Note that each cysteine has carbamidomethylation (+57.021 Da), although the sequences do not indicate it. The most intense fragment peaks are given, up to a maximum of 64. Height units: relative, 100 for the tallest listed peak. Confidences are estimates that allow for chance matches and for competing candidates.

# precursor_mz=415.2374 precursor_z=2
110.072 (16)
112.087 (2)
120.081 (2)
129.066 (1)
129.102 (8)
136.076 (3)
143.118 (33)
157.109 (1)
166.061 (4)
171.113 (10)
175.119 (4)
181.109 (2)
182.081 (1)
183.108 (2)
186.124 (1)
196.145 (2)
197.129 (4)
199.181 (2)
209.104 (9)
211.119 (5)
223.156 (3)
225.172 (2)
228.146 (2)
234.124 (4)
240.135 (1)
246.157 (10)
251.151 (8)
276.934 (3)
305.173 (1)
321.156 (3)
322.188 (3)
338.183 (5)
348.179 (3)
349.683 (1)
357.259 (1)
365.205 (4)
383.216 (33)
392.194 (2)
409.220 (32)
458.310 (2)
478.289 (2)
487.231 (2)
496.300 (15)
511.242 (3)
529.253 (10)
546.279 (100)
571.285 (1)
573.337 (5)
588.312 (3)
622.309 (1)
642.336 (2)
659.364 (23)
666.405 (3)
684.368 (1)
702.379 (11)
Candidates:
  GLIHARY (confidence 65%)
  YGLIHAR (confidence 20%)
  GLIYAHR (confidence 10%)
Fragment ions (best match): immonium H 110.07; immonium R-NH3 112.09; immonium Y 136.08; a2 143.12; b2 171.11; int HA-CO 181.11; y1 182.08; int HA 209.10; int IH-CO 223.16; int AR 228.15; int IH 251.15; y2-NH3 321.16; int IHA 322.19; y2 338.18; int HAR 365.21; y3-NH3 392.19; y3 409.22; int IHAR 478.29; y4-NH3 529.25; y4 546.28; y5-NH3 642.34; y5 659.36

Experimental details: In terms of species, the sample is from Caenorhabditis elegans. Recorded for this sample: strain: syp-4::ha(ie29); gfp::cosa-1(meIs8); genotype: HA-tagged SYP-4, GFP-tagged COSA-1; material: meiotic nuclei from germline; time: young adult (48 hours after L1); medium: peptone-enriched nematode growth medium with E. coli OP50; treatment: bait: anti-HA antibody (SYP-4::HA); extract: anti-HA immunoprecipitation, in-gel digestion. Digestion protease: chymotrypsin.